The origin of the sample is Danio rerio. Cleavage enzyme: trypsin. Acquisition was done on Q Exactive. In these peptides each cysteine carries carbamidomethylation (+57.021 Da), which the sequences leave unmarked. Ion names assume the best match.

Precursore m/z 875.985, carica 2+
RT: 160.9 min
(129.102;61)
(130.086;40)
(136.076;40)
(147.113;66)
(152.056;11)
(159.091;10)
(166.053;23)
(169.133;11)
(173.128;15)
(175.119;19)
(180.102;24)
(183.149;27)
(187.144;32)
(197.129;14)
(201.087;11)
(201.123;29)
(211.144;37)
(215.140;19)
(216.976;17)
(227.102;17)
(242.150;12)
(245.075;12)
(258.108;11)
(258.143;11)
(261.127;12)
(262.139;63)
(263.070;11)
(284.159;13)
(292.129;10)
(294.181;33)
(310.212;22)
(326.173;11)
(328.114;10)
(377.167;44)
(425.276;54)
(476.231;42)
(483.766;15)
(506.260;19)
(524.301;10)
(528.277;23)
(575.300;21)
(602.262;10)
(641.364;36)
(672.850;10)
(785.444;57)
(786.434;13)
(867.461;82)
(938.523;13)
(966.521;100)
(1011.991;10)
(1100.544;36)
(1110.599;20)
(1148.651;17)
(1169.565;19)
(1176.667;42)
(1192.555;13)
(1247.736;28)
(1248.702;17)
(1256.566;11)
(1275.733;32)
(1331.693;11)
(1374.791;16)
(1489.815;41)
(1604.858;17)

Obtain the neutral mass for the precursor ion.
It is 1749.955 Da, since (m/z − 1.00728) × 2 gives that value.

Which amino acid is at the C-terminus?
Residue: lysine (K).

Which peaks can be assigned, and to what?
y(1)+ +K = 147.11; y(2)+ +D = 262.14; y(3)+ +D = 377.17; y(4)+ +V = 476.23; y(5)+ +V = 575.30; y(7)+ +PL = 785.44; y(10)+ +PEV = 1110.60; b(4)+ = 528.28; b(5)+ +I = 641.36; b(7)+ +PE = 867.46; b(8)+ +V = 966.52; b(8)++ = 483.77; b(10)+ +PL = 1176.67; b(11)+ +V = 1275.73; b(12)+ +V = 1374.79; b(13)+ +D = 1489.82; b(14)+ +D = 1604.86; y(1)-H2O+ = 129.10; y(1)-NH3+ = 130.09; a(8)+ = 938.52; a(11)+ = 1247.74; int VP-CO = 169.13; int IP-CO = 183.15; int VP = 197.13; int IP = 211.14; int PE = 227.10; int VPL = 310.21; int PEV = 326.17

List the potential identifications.
- RIEEIPEVPLVVDDK [confident, 99%]